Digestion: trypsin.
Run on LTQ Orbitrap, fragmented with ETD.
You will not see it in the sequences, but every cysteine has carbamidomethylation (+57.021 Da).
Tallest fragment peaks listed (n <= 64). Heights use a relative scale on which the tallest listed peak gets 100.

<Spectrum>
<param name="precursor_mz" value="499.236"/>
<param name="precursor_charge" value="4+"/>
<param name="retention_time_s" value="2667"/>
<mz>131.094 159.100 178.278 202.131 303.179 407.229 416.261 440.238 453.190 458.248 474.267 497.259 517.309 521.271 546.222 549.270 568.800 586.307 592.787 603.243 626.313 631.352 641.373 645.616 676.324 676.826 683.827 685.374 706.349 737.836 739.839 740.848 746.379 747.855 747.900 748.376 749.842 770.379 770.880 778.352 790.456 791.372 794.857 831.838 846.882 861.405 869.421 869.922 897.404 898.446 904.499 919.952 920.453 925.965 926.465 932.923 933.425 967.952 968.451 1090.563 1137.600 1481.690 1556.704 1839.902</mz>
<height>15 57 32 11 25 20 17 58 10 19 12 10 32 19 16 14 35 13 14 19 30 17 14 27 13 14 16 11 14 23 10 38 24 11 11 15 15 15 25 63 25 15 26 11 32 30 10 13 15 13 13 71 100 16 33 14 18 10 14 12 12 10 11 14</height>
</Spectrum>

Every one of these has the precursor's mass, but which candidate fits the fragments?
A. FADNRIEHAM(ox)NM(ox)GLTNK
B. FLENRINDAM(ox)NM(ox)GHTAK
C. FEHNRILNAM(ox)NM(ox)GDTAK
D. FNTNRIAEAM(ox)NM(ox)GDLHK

Option B. Count of matched c and z ions: 2 for A, 21 for B, 6 for C and 2 for D.

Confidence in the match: high, 99%
Peaks accounted for: {"c13^2": 778.352, "z4": 440.238, "c14^2": 846.882, "z14^2": 794.857, "z3": 303.179, "c6": 790.456, "z13^2": 737.836, "c3": 407.229, "c4": 521.271, "z11^2": 603.243, "c16^2 M+1": 933.425, "z10^2": 546.222, "c12^2": 749.842, "z1": 131.094, "c15^2": 897.404, "c16^2": 932.923, "c11^2 M+1": 676.826, "c7": 904.499, "c11^2": 676.324, "c9": 1090.563, "z2": 202.131, "z8^2": 453.190, "z5": 497.259}